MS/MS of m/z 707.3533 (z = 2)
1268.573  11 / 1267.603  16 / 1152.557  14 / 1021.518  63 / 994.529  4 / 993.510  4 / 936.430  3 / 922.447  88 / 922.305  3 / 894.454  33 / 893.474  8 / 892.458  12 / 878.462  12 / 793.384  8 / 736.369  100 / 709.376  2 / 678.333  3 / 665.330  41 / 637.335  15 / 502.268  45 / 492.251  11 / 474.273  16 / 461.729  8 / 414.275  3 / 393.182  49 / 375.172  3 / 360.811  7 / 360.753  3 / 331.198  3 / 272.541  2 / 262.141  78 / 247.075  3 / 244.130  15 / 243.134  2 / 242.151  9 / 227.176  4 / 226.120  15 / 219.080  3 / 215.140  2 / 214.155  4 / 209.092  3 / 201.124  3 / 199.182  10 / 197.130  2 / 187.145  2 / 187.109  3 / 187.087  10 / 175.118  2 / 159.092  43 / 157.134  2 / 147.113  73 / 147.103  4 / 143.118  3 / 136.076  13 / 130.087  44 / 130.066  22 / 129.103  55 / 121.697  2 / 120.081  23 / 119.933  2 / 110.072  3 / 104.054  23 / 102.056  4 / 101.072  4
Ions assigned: none
Match: no confident match

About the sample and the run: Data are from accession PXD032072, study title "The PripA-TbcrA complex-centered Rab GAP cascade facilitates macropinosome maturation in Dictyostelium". The sample is from Dictyostelium discoideum. Enzyme: trypsin. The instrument in this experiment was Q Exactive; ions were fragmented by HCD.